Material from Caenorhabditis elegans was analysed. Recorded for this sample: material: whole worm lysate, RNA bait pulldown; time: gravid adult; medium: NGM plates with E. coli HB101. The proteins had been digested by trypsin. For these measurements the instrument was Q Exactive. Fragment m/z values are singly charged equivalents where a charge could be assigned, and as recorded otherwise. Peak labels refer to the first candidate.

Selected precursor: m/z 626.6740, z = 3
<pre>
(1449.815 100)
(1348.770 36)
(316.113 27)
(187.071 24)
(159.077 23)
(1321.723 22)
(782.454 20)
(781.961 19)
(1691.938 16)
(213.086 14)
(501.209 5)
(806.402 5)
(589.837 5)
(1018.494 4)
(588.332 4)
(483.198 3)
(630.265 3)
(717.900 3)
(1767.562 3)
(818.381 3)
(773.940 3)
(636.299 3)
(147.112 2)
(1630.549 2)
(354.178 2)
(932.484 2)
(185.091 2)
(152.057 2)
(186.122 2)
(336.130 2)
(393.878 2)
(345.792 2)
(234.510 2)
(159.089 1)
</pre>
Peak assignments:
* 147.112 = y1
* 589.837 = y10++
* 1348.770 = y12
* 1449.815 = y13
* 781.961 = y14++
* 1691.938 = y15
* 588.332 = y16+++
* 187.071 = b2
* 316.113 = b3
* 159.077 = a2
Call: DAEITGLVTGLDSFRRK - 0.90
Theoretical neutral mass: 1877.0007 Da; Precursor error: -0.3 ppm; Explained intensity: 70%; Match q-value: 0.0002; Taxon: Caenorhabditis elegans; Neutral mass: 1877.000 Da